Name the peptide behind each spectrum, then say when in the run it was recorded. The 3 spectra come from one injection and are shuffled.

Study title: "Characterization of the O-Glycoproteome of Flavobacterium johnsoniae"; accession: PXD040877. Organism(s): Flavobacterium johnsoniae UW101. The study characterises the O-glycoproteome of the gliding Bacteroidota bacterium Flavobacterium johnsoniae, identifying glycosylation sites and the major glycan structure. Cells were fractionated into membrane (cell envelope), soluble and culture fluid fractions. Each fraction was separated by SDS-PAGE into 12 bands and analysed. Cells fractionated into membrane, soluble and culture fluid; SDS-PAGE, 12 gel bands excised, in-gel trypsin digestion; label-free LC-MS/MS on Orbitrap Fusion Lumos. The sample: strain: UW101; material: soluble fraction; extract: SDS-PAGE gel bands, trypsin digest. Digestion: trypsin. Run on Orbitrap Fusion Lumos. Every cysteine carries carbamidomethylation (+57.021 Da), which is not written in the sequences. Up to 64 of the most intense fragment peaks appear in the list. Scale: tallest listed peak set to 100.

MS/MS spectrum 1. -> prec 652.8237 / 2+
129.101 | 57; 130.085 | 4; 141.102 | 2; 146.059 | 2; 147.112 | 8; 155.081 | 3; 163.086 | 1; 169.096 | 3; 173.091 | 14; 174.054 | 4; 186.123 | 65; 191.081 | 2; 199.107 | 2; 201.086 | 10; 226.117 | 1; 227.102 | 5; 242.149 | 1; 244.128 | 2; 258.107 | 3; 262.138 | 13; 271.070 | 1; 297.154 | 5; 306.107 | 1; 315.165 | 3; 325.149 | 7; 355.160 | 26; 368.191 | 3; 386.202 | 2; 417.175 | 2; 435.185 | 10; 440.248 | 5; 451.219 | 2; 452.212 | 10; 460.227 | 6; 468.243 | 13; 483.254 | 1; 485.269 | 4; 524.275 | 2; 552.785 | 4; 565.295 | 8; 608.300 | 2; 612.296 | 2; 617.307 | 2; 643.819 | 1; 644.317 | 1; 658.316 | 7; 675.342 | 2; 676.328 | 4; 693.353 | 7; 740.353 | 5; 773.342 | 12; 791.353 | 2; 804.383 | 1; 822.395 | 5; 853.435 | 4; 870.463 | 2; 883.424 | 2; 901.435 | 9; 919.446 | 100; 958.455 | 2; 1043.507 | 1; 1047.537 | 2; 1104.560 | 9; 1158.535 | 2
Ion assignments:
147.112 → y(1)
262.138 → y(2)
452.212 → y(3)
565.295 → y(4)
693.353 → y(5)
822.395 → y(6)
919.446 → y(7)
460.227 → y(7)²⁺
1047.537 → y(8)
524.275 → y(8)²⁺
1104.560 → y(9)
552.785 → y(9)²⁺
617.307 → y(10)²⁺
201.086 → b(2)
258.107 → b(3)
386.202 → b(4)
483.254 → b(5)
612.296 → b(6)
740.353 → b(7)
853.435 → b(8)
1043.507 → b(9)
1158.535 → b(10)
129.101 → y(1)-H2O
130.085 → y(1)-NH3
244.128 → y(2)-H2O
435.185 → y(3)-NH3
675.342 → y(5)-H2O
676.328 → y(5)-NH3
804.383 → y(6)-H2O
901.435 → y(7)-H2O
451.219 → y(7)-H2O²⁺
608.300 → y(10)-H2O²⁺
368.191 → b(4)-H2O
173.091 → a(2)
643.819 → prec-H2O²⁺
644.317 → prec-NH3²⁺
186.123 → internal GK
199.107 → internal PE-CO
227.102 → internal PE
242.149 → internal QI
297.154 → internal EGK-H2O
306.107 → internal W(kyn)D
315.165 → internal EGK
355.160 → internal PEQ
468.243 → internal PEQI
658.316 → internal PEQIW(kyn)
773.342 → internal PEQIW(kyn)D
Proposed peptide: AEGKPEQIW(kyn)DK
Estimated probability: 0.90
RT: 22.7 min

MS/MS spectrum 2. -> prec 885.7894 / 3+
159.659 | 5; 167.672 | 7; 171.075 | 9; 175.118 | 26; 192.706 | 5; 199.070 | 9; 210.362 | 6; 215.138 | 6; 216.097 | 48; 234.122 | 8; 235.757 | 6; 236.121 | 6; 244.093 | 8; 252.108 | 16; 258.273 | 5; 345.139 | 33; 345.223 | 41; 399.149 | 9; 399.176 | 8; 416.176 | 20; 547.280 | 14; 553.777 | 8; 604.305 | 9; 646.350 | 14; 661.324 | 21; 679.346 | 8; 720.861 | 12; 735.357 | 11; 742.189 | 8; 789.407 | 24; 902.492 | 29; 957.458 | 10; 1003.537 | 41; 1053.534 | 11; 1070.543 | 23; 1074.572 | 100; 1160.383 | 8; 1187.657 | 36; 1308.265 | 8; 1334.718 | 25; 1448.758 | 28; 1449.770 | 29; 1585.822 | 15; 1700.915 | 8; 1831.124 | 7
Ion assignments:
175.118 → y(1)
345.223 → y(3)
547.280 → y(5)
646.350 → y(6)
789.407 → y(7)
902.492 → y(8)
1003.537 → y(9)
1074.572 → y(10)
1187.657 → y(11)
1334.718 → y(12)
1448.758 → y(13)
1585.822 → y(14)
216.097 → b(2)
345.139 → b(3)
416.176 → b(4)
957.458 → b(9)
1070.543 → b(10)
604.305 → b(11)²⁺
661.324 → b(12)²⁺
199.070 → b(2)-NH3
399.149 → b(4)-NH3
215.138 → internal TL
244.093 → internal NE
252.108 → internal HN
399.176 → internal HNF
1449.770 → y(13) M+1
Proposed peptide: TNEAIDKNAIHNFIATLE(me)VSDAVR
Estimated probability: 0.90
RT: 41.4 min

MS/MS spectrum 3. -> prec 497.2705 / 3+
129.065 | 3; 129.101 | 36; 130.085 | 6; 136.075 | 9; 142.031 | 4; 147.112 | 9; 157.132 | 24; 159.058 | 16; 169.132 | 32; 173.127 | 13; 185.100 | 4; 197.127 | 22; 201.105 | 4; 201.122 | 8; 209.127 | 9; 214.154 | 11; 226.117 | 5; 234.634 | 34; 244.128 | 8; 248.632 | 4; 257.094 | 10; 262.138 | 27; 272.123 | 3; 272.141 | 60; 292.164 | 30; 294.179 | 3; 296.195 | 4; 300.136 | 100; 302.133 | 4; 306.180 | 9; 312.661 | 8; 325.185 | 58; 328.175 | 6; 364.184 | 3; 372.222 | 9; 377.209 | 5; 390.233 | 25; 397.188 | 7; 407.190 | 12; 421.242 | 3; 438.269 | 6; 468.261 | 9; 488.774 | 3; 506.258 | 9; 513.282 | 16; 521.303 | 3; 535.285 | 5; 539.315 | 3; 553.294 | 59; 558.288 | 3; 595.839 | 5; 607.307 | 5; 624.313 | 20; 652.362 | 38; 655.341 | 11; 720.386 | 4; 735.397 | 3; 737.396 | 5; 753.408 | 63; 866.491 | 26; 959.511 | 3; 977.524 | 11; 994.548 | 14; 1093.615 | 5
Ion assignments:
147.112 → y(1)
262.138 → y(2)
390.233 → y(3)
553.294 → y(4)
652.362 → y(5)
753.408 → y(6)
377.209 → y(6)²⁺
866.491 → y(7)
994.548 → y(8)
1093.615 → y(9)
595.839 → y(10)²⁺
300.136 → b(2)
397.188 → b(3)
624.313 → b(5)
737.396 → b(6)
129.101 → y(1)-H2O
130.085 → y(1)-NH3
244.128 → y(2)-H2O
372.222 → y(3)-H2O
535.285 → y(4)-H2O
735.397 → y(6)-H2O
977.524 → y(8)-NH3
488.774 → y(8)-H2O²⁺
272.141 → a(2)
169.132 → internal PV-CO
173.127 → internal TV-CO
197.127 → internal PV
201.122 → internal TV
292.164 → internal YK
325.185 → internal PVQ
364.184 → internal TVY
407.190 → internal YKD
438.269 → internal PVQI
506.258 → internal VYKD
539.315 → internal PVQIT
136.075 → Y immonium
Proposed peptide: (+26)-ICPVQITVYKDK
Estimated probability: 0.90
RT: 35.6 min